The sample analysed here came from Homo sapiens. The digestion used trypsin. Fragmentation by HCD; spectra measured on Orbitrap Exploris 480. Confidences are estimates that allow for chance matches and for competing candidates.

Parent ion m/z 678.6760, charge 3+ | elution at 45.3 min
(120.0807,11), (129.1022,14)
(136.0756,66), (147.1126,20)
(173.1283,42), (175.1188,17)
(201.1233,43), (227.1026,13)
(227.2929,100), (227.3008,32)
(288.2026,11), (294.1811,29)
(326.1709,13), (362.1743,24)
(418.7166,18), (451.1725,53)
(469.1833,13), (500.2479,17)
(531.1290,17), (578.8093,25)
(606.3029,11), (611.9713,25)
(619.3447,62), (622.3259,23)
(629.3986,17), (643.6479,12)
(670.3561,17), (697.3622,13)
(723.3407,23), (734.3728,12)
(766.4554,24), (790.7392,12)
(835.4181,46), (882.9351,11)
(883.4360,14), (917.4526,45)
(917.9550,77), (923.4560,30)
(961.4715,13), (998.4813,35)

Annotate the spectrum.
- y1 +K, 147.1126
- y2 +F, 294.1811
- y5 +PEV, 619.3447
- y6 +D, 734.3728
- y7 +T, 835.4181
- y8 +Y, 998.4813
- y15^2, 917.4526
- y15^3, 611.9713
- b2 +LS, 201.1233
- b6, 697.3622
- b8 +PE, 923.4560
- y1-H2O, 129.1022
- a2, 173.1283
- int. PE, 227.1026
- int. PEV, 326.1709
- int. PQRDPE, 723.3407
- imm F, 120.0807
- imm Y, 136.0756
- y15^2+i, 917.9550

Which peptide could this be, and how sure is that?
LSPQRDPEIYTDPEVFK - near certain